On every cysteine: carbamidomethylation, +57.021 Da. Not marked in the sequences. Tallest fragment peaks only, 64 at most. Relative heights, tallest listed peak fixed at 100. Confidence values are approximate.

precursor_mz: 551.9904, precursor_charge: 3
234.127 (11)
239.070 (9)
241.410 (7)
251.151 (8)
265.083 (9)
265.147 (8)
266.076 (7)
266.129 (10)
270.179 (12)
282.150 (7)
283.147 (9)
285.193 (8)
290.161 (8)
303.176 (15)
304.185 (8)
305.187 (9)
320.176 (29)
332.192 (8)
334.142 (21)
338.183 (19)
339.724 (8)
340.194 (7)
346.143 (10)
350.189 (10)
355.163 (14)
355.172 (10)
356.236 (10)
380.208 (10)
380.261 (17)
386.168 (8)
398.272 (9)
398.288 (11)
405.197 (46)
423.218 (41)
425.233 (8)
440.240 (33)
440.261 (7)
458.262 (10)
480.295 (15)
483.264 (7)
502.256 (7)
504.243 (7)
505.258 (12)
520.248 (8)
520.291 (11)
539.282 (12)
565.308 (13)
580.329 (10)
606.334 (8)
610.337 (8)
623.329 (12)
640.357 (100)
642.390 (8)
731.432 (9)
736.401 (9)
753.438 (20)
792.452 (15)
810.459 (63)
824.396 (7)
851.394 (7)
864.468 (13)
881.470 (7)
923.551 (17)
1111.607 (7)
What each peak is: 285.193 b3; 303.176 y3; 334.142 int. FAD; 338.183 int. SLH; 380.261 b4-H2O; 398.272 b4; 423.218 y4-NH3; 440.240 y4; 623.329 y6-NH3; 640.357 y6; 736.401 y7-NH3; 753.438 y7; 792.452 y8-H2O; 810.459 y8; 923.551 y9
Best candidate: VGKIFADLGISLHGAR
Chance of being right: 99%
Other candidates: none
Modified residues: none
Monoisotopic mass: 1652.9362 Da
Explained intensity: 44%
Bonds covered: 8 of 15
Neutral mass: 1652.949 Da

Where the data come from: The protein sample was treated with trypsin for digestion.